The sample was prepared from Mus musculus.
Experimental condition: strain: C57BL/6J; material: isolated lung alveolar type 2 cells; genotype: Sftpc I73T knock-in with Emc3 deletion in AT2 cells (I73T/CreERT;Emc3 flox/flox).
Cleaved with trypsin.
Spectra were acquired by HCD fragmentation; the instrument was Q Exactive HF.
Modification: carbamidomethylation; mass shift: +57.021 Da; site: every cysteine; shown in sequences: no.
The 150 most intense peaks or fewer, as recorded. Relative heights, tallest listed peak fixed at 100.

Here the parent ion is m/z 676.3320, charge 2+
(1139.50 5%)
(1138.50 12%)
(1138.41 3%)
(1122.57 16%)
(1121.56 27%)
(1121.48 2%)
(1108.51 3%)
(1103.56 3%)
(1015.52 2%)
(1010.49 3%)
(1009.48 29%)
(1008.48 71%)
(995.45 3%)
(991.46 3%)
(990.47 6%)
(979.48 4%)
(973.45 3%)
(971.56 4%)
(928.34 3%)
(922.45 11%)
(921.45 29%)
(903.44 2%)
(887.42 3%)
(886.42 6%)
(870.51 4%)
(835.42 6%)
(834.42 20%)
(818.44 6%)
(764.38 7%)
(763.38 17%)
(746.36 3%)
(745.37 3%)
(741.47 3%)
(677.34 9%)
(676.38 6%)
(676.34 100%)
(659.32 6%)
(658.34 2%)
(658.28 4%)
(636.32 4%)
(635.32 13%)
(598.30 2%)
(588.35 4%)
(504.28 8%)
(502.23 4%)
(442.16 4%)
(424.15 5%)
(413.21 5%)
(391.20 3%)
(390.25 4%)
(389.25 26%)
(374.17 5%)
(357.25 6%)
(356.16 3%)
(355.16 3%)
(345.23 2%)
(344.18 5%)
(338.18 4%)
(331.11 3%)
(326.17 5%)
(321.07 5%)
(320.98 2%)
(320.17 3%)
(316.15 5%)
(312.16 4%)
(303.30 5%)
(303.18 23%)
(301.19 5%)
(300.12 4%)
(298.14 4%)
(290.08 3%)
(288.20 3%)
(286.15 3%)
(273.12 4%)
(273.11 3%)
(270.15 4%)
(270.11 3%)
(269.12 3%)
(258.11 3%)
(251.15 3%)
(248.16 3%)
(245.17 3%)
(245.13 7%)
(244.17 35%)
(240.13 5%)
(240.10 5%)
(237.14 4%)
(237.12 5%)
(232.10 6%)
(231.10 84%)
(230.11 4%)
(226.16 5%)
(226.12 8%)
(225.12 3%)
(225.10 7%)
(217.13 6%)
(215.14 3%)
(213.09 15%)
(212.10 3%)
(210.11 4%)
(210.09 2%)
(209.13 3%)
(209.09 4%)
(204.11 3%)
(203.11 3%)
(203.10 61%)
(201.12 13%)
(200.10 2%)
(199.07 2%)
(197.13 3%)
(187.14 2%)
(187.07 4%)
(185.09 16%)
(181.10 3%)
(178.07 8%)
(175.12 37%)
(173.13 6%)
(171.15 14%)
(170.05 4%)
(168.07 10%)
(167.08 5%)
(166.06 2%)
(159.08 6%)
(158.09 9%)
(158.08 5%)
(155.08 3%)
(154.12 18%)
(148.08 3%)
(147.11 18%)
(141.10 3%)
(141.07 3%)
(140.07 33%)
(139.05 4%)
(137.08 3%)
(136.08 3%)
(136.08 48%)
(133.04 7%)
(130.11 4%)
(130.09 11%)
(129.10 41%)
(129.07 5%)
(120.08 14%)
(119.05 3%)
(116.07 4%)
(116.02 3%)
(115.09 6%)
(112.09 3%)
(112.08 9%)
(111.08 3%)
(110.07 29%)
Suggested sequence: TEISSAQMDTIR
Reliability: very high
Modifications: none; Elemental formula: C54H94N16O22S; Mass error: +3.3 ppm; Backbone bonds with an ion: 10 of 11; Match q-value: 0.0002; From protein: SH2 domain-containing protein 4A (Sh2d4a, Q9D7V1); Location: 281-292; Species: Mus musculus; Neutral mass: 1350.649 Da
Peak assignments: 231.10 b2+; 1008.48 y9+; 203.10 a2+; 175.12 y1+; 1009.48 y9+ M+1; 921.45 y8+; 1121.56 y10+; 389.25 y3+; 834.42 y7+; 763.38 y6+; 1122.57 y10+ M+1; 213.09 b2-H2O+; 201.12 IS internal; 635.32 y5+; 922.45 y8+ M+1; 158.09 y1-NH3+; 504.28 y4+; 764.38 y6+ M+1; 835.42 y7+ M+1; 232.10 b2+ M+1; 159.08 SA internal; 173.13 IS-CO internal; 990.47 y9-H2O+; 326.17 b3-H2O+; 413.21 b4-H2O+; 344.18 b3+; 636.32 y5+ M+1; 390.25 y3+ M+1; 215.14 TI internal; 141.07 SA-H2O internal; 204.11 a2+ M+1; 1010.49 y9+ M+2; 197.13 TI-H2O internal; 288.20 y2+; 745.37 y6-H2O+; 112.09 R-NH3 immonium; 1103.56 y10-H2O+; 903.44 y8-H2O+; 200.10 AQ internal; 187.14 TI-CO internal